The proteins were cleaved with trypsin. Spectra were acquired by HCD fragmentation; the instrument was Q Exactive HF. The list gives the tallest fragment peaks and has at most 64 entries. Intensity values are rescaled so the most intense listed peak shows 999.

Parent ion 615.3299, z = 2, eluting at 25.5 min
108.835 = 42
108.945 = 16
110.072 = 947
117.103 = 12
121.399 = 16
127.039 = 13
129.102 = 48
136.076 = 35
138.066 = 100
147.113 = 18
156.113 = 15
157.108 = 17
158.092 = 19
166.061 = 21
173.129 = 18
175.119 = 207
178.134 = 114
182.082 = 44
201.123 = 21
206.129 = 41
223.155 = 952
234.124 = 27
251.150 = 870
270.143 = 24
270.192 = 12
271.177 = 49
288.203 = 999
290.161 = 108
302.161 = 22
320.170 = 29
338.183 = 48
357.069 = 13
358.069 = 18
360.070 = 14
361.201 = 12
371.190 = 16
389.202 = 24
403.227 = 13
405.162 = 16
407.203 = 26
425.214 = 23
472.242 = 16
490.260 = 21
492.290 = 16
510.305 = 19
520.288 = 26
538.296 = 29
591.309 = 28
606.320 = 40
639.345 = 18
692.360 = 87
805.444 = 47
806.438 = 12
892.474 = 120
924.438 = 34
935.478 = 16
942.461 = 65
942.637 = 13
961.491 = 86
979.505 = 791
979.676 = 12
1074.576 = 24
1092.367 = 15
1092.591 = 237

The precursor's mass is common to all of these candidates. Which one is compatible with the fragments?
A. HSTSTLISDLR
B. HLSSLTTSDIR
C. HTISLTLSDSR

B, i.e. HLSSLTTSDIR. Matched b and y ions stand at 6 for A, 16 for B and 2 for C.

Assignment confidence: very high
Interpreted peaks: 288.203 y2; 223.155 a2; 110.072 imm. H; 251.150 b2; 979.505 y9; 1092.591 y10; 175.119 y1; 892.474 y8; 692.360 y6; 961.491 y9-H2O; 942.461 b9; 271.177 y2-NH3; 338.183 b3; 805.444 y7; 606.320 precursor-H2O(2+); 924.438 b9-H2O; 538.296 b5; 591.309 y5; 407.203 b4-H2O; 520.288 b5-H2O; 1074.576 y10-H2O; 389.202 internal SSLT; 425.214 b4; 490.260 y4; 201.123 internal LS; 510.305 a5; 158.092 y1-NH3; 639.345 b6; 173.129 internal LS-CO; 157.108 y1-H2O; 405.162 internal TTSD; 403.227 y3; 270.192 y2-H2O